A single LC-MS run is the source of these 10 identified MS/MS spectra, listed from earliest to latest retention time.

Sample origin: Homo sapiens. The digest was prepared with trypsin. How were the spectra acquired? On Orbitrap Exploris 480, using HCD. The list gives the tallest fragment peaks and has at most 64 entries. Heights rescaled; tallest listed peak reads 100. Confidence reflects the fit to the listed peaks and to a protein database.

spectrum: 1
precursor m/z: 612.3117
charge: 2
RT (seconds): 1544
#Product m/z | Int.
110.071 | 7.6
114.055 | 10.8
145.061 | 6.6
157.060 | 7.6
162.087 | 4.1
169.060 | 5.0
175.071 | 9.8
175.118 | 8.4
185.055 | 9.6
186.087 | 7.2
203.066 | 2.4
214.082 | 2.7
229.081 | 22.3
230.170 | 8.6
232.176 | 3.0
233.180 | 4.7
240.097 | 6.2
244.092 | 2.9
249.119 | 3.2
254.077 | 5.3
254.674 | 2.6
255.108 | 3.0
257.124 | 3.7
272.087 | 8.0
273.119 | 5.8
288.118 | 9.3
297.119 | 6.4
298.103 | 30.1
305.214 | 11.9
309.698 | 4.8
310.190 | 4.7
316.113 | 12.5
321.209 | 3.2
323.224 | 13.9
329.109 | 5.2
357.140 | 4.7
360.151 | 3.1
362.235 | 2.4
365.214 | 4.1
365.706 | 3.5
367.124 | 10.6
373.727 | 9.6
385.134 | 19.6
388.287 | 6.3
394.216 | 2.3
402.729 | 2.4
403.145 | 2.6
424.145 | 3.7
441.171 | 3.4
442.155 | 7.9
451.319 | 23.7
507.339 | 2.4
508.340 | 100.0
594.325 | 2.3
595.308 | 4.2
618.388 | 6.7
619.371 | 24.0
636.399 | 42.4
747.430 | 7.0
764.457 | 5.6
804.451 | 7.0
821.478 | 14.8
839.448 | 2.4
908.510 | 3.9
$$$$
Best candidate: [Acetyl]-ADSSGQQGK[TMTpro]
Probability correct: 99%
PTMs: acetylation on the N-terminus and a TMTpro tag on K9
Residues the ladder does not order: none
Fragment matches:
- b1, 114.055
- int. SG, 145.061
- int. SS-H2O, 157.060
- int. SS, 175.071
- int. DS-H2O, 185.055
- int. GQ, 186.087
- int. DS, 203.066
- b2, 229.081
- int. SGQ-H2O, 255.108
- int. QQ, 257.124
- int. SGQ, 273.119
- a3, 288.118
- b3-H2O, 298.103
- tag ion, 305.214
- b3, 316.113
- int. SSGQ, 360.151
- b4-H2O, 385.134
- y5-NH3++, 402.729
- b4, 403.145
- b5-H2O, 442.155
- y1, 451.319
- y2, 508.340
- y3-H2O, 618.388
- y3-NH3, 619.371
- y3, 636.399
- y4-NH3, 747.430
- y4, 764.457
- y5-NH3, 804.451
- y5, 821.478
- y6, 908.510

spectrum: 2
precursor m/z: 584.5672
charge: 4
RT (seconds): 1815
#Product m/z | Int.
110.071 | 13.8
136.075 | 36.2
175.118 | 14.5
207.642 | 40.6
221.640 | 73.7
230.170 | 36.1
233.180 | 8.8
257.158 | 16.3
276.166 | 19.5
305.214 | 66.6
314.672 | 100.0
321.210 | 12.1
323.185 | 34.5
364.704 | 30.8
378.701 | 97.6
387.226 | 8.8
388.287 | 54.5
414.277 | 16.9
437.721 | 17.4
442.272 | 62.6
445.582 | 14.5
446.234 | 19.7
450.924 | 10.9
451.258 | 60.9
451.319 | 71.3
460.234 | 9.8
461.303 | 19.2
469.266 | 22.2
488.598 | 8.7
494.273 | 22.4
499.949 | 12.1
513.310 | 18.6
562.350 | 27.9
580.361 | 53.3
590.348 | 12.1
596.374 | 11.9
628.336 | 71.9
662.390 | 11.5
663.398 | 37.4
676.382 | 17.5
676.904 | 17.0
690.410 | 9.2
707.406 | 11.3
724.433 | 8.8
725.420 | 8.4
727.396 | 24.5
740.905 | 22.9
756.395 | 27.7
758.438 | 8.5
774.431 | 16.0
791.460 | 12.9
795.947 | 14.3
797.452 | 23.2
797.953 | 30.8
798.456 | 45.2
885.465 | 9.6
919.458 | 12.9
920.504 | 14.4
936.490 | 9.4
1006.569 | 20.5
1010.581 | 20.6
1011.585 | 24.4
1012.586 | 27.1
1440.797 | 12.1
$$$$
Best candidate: [TMTpro]-HADQYK[TMTpro]EQM[Oxidation]EK[TMTpro]
Probability correct: 99%
PTMs: a TMTpro tag on the N-terminus, a TMTpro tag on K6, oxidation on M9 and a TMTpro tag on K11
Residues the ladder does not order: none
Fragment matches:
- H immonium, 110.071
- Y immonium, 136.075
- b1++, 221.640
- b2++, 257.158
- tag ion, 305.214
- b3++, 314.672
- b4++, 378.701
- a1, 414.277
- b1, 442.272
- b6+++, 451.258
- y1, 451.319
- b5++, 460.234
- b7+++, 494.273
- b2, 513.310
- y2-H2O, 562.350
- y2, 580.361
- int. YK[TMTpro], 596.374
- b3, 628.336
- y3-CH4SO, 663.398
- b6++, 676.382
- int. K[TMTpro]EQ, 690.410
- int. QYK[TMTpro], 724.433
- y3, 727.396
- b7++, 740.905
- b4, 756.395
- y4-CH4SO, 791.460
- b5, 919.458
- y5-CH4SO, 920.504

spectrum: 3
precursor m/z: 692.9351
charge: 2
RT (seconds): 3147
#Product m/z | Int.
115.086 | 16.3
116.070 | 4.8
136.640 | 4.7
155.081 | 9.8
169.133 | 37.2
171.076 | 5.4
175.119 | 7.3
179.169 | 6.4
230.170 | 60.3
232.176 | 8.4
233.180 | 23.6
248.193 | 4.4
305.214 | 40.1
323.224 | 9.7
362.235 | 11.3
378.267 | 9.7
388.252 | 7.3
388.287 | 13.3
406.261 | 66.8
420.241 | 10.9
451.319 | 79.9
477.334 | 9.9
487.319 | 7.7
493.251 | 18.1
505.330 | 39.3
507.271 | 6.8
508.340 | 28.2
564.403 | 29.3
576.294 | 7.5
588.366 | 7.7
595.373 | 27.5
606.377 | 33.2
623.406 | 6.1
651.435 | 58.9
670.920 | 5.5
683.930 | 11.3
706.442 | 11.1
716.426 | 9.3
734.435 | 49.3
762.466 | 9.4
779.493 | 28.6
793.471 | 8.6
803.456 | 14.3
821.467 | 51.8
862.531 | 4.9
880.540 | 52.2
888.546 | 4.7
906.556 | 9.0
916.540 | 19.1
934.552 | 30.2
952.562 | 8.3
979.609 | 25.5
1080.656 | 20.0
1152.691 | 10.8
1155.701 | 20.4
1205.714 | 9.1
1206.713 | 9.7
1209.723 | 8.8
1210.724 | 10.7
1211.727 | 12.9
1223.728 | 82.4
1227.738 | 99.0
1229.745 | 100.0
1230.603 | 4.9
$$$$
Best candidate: [TMTpro]-TVTQSLK[TMTpro]
Probability correct: 99%
PTMs: a TMTpro tag on the N-terminus and a TMTpro tag on K7
Residues the ladder does not order: none
Fragment matches:
- tag ion, 305.214
- a1, 378.267
- b1, 406.261
- y1, 451.319
- a2, 477.334
- b2-H2O, 487.319
- b2, 505.330
- y2, 564.403
- b3-H2O, 588.366
- b3, 606.377
- y3, 651.435
- prec-H2O++, 683.930
- a4, 706.442
- b4-H2O, 716.426
- b4, 734.435
- y4-NH3, 762.466
- y4, 779.493
- a5, 793.471
- b5-H2O, 803.456
- b5, 821.467
- y5-H2O, 862.531
- y5, 880.540
- a6, 906.556
- b6-H2O, 916.540
- b6, 934.552
- y6, 979.609

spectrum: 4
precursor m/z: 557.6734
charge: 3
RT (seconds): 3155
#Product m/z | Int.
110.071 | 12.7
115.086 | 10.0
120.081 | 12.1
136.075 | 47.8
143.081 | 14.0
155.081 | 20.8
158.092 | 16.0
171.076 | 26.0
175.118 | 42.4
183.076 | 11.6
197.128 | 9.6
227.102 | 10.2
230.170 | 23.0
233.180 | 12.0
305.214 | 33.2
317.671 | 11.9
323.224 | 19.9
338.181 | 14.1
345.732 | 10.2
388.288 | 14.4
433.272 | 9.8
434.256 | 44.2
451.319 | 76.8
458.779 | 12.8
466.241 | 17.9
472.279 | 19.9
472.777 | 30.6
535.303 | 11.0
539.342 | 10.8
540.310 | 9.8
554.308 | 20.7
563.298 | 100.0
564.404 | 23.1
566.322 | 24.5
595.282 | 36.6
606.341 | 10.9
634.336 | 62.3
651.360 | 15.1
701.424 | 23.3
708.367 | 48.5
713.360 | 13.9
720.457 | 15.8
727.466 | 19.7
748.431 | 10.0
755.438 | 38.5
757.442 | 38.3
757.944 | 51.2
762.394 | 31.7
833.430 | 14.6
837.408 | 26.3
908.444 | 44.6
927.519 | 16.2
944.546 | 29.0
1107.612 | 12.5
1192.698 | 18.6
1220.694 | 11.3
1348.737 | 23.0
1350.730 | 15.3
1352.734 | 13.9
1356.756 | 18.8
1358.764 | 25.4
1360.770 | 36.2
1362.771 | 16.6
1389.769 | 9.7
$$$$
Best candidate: [TMTpro]-RIGSPEYIK[TMTpro]
Probability correct: 85%
PTMs: a TMTpro tag on the N-terminus and a TMTpro tag on K9
Residues the ladder does not order: R1-E6
Fragment matches:
- Y immonium, 136.075
- tag ion, 305.214
- y1, 451.319
- b6++, 472.777
- y7-H2O++, 540.310
- b7++, 554.308
- y2, 564.404
- b4-NH3, 701.424
- y3, 727.466
- b6-NH3, 927.519
- b6, 944.546
- b7, 1107.612
- y8-H2O, 1192.698
- b8, 1220.694

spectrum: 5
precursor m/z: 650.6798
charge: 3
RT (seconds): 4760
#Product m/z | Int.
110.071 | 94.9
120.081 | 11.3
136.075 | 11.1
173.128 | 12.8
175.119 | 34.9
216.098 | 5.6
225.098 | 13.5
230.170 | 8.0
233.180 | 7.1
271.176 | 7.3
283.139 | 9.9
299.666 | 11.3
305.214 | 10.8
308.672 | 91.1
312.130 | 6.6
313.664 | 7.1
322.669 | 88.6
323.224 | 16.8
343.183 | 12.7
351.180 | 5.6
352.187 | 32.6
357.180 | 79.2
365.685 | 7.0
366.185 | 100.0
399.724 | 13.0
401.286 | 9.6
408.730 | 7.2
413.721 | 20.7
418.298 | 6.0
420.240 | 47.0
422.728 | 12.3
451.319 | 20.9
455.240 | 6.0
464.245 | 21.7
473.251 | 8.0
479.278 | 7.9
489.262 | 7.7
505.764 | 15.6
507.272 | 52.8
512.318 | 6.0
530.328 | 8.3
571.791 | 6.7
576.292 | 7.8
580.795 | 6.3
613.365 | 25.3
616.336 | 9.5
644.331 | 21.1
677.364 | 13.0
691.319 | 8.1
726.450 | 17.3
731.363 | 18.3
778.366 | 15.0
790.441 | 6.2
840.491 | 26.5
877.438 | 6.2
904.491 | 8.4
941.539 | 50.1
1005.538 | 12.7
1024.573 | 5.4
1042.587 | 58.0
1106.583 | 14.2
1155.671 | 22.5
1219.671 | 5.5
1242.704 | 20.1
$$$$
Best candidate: [TMTpro]-DSHSLTTNIM[Oxidation]EILR
Probability correct: 99%
PTMs: a TMTpro tag on the N-terminus and oxidation on M10
Residues the ladder does not order: none
Fragment matches:
- H immonium, 110.071
- y1, 175.119
- int. TN, 216.098
- int. SH, 225.098
- y2-NH3, 271.176
- tag ion, 305.214
- int. SHS, 312.130
- b3-H2O++, 313.664
- b3++, 322.669
- b4-H2O++, 357.180
- b4++, 366.185
- y3, 401.286
- b5-H2O++, 413.721
- b1, 420.240
- b5++, 422.728
- b6-H2O++, 464.245
- b6++, 473.251
- a2, 479.278
- b2-H2O, 489.262
- b2, 507.272
- y4-H2O, 512.318
- y4, 530.328
- b8-H2O++, 571.791
- b8++, 580.795
- y5-CH4SO, 613.365
- a3, 616.336
- b3, 644.331
- y5, 677.364
- y6-CH4SO, 726.450
- b4, 731.363
- y6, 790.441
- y7-CH4SO, 840.491
- y7, 904.491
- y8-CH4SO, 941.539
- y8, 1005.538
- y9-CH4SO, 1042.587
- y9, 1106.583
- y10-CH4SO, 1155.671
- y10, 1219.671
- y11-CH4SO, 1242.704

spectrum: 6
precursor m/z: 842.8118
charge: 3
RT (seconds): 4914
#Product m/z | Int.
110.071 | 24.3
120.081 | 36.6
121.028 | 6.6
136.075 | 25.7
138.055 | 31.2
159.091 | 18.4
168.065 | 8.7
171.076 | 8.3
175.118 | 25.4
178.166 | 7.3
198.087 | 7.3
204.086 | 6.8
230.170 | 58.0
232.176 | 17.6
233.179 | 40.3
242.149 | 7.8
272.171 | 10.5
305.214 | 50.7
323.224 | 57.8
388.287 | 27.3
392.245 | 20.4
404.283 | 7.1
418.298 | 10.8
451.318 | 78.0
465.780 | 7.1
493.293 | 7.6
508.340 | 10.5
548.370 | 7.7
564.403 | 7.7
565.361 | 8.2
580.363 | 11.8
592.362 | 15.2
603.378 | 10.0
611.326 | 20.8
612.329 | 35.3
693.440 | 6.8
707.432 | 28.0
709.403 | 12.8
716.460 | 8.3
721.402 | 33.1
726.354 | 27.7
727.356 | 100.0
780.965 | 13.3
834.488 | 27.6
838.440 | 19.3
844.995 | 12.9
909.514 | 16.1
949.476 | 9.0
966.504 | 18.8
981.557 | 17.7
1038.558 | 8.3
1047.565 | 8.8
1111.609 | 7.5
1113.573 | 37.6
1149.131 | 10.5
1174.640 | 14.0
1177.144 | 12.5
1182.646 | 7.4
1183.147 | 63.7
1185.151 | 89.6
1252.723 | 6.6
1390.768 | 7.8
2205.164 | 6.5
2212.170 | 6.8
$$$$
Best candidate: [TMTpro]-STVELFK[TMTpro]FQEEEK[TMTpro]
Probability correct: 99%
PTMs: a TMTpro tag on the N-terminus, a TMTpro tag on K7 and a TMTpro tag on K13
Residues the ladder does not order: none
Fragment matches:
- F immonium, 120.081
- tag ion, 305.214
- b1, 392.245
- y1, 451.318
- b2, 493.293
- y2, 580.363
- b3, 592.362
- b7++, 707.432
- y3, 709.403
- b4, 721.402
- b8++, 780.965
- b5, 834.488
- y4, 838.440
- b9++, 844.995
- b10++, 909.514
- y5-NH3, 949.476
- y5, 966.504
- b6, 981.557
- b12++, 1038.558
- y6, 1113.573

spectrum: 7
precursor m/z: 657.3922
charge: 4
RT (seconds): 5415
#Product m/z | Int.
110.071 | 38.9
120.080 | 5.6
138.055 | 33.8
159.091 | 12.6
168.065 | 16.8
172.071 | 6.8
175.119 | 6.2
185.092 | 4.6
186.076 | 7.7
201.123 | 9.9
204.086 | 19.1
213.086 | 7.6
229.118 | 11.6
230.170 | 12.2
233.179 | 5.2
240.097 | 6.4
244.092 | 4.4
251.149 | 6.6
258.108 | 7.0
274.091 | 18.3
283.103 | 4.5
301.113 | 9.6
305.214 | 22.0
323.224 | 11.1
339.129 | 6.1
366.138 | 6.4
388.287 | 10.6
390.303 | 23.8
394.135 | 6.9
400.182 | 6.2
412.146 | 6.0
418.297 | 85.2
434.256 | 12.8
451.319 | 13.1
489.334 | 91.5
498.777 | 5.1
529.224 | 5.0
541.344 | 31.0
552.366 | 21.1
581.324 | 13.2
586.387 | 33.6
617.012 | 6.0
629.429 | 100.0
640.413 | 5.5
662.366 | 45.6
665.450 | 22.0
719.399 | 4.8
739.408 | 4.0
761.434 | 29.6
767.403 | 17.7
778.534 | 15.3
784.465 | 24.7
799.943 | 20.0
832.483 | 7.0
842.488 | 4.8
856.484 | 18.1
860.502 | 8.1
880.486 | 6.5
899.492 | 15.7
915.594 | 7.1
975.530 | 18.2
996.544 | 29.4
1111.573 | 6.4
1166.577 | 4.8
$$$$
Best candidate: [TMTpro]-EFWLGNDK[TMTpro]IHLLTK[TMTpro]
Probability correct: 99%
PTMs: a TMTpro tag on the N-terminus, a TMTpro tag on K8 and a TMTpro tag on K14
Residues the ladder does not order: G5-D7
Fragment matches:
- H immonium, 110.071
- F immonium, 120.080
- W immonium, 159.091
- tag ion, 305.214
- int. LGND, 400.182
- b1, 434.256
- y1, 451.319
- y2, 552.366
- b2, 581.324
- b10+++, 617.012
- y3, 665.450
- int. GNDK[TMTpro], 719.399
- a3, 739.408
- b3, 767.403
- y4, 778.534
- b8++, 799.943
- b9++, 856.484
- b4, 880.486
- y5, 915.594
- b7, 1166.577

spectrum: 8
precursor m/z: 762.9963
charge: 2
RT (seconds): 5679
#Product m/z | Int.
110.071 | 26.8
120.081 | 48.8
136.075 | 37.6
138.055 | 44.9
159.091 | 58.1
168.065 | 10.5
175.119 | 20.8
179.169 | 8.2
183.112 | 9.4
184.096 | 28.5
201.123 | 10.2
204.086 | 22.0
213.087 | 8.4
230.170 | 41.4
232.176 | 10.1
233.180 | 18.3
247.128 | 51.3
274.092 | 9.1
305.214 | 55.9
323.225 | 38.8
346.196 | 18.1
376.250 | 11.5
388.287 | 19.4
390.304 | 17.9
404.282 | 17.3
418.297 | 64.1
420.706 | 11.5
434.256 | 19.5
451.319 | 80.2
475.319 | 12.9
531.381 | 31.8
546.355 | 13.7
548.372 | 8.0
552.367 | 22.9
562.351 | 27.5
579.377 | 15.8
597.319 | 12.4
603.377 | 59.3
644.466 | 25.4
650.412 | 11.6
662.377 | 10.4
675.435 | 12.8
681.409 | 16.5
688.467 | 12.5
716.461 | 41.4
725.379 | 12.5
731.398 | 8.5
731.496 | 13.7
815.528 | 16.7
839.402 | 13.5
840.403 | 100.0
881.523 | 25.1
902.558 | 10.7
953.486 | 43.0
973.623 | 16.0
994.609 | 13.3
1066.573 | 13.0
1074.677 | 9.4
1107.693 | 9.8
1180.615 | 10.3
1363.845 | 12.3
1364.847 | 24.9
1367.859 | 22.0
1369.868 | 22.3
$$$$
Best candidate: [TMTpro]-LLLSLETK[TMTpro]
Probability correct: 99%
PTMs: a TMTpro tag on the N-terminus and a TMTpro tag on K8
Residues the ladder does not order: none
Fragment matches:
- tag ion, 305.214
- a1, 390.304
- b1, 418.297
- y1, 451.319
- b2, 531.381
- y2, 552.367
- b3, 644.466
- y3, 681.409
- b4, 731.496
- y5, 881.523
- b6, 973.623
- y6, 994.609
- b7, 1074.677
- y7, 1107.693

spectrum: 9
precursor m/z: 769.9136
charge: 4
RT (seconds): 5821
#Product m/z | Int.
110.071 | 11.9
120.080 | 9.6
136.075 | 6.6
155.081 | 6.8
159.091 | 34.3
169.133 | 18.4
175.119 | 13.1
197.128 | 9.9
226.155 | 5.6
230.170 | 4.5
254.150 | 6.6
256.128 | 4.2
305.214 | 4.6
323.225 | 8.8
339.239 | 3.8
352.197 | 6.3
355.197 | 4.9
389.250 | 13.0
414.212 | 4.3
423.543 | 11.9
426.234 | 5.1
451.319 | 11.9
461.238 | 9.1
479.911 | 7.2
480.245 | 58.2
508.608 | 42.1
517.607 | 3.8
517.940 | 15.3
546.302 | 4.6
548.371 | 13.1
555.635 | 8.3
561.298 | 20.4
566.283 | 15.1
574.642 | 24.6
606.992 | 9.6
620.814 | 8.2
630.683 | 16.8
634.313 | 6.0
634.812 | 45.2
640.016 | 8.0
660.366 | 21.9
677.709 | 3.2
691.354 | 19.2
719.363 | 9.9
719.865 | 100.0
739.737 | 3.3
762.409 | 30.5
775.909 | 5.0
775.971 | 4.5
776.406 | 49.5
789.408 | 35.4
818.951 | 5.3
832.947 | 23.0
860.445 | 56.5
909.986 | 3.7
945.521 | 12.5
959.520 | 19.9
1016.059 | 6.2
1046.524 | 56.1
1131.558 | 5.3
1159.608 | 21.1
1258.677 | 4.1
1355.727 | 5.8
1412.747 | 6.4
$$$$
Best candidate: [TMTpro]-ERGPEEEHLGILGPVIWAEVGDTIR
Probability correct: 99%
PTMs: a TMTpro tag on the N-terminus
Residues the ladder does not order: E1-E7, G21-D22, T23-I24
Fragment matches:
- H immonium, 110.071
- int. GP, 155.081
- W immonium, 159.091
- int. PV-CO, 169.133
- y1, 175.119
- int. PV, 197.128
- int. GPV, 254.150
- tag ion, 305.214
- y3, 389.250
- b8+++, 423.543
- b9+++, 461.238
- b10+++, 480.245
- b11+++, 517.940
- b12+++, 555.635
- y5, 561.298
- b7++, 566.283
- b13+++, 574.642
- b14+++, 606.992
- b8++, 634.812
- b15+++, 640.016
- y6, 660.366
- b16+++, 677.709
- b9++, 691.354
- b10++, 719.865
- b17+++, 739.737
- b11++, 776.406
- y7, 789.408
- b12++, 832.947
- y8, 860.445
- b14++, 909.986
- b15++, 959.520
- b16++, 1016.059
- y9, 1046.524
- b7, 1131.558
- y10, 1159.608
- y11, 1258.677
- y12, 1355.727
- y13, 1412.747

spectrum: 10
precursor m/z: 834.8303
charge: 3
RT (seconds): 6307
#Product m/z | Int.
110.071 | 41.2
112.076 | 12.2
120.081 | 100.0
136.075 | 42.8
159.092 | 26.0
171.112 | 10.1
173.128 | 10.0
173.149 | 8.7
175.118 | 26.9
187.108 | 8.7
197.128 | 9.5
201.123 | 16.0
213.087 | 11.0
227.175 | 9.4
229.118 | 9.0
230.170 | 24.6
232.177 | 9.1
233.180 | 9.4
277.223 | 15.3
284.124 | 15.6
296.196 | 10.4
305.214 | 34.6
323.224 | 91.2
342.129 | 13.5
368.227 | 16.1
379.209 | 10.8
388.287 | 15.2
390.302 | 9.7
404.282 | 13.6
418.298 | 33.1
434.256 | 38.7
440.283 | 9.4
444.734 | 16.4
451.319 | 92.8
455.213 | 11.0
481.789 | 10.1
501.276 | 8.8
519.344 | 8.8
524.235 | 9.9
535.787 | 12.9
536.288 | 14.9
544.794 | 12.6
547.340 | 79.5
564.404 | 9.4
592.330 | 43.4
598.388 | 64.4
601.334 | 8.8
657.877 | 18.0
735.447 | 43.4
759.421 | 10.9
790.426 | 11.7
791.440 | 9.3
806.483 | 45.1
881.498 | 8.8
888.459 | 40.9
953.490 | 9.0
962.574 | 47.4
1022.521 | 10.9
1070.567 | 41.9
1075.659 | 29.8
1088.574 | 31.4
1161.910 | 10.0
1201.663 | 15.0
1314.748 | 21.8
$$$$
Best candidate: [TMTpro]-EIPDEISILLLGVAHFK[TMTpro]
Probability correct: 99%
PTMs: a TMTpro tag on the N-terminus and a TMTpro tag on K17
Residues the ladder does not order: P3-D4, I6-S7, G12-V13
Fragment matches:
- H immonium, 110.071
- F immonium, 120.081
- int. LG, 171.112
- int. IS-CO, 173.128
- int. IS, 201.123
- int. PD, 213.087
- int. IL, 227.175
- tag ion, 305.214
- int. PDE, 342.129
- y3++, 368.227
- b1, 434.256
- y1, 451.319
- int. IPDE, 455.213
- y6++, 481.789
- a2, 519.344
- b2, 547.340
- y2, 598.388
- y3, 735.447
- b4, 759.421
- y4, 806.483
- b5, 888.459
- y6, 962.574
- b7-H2O, 1070.567
- y7, 1075.659
- b7, 1088.574
- b8, 1201.663
- b9, 1314.748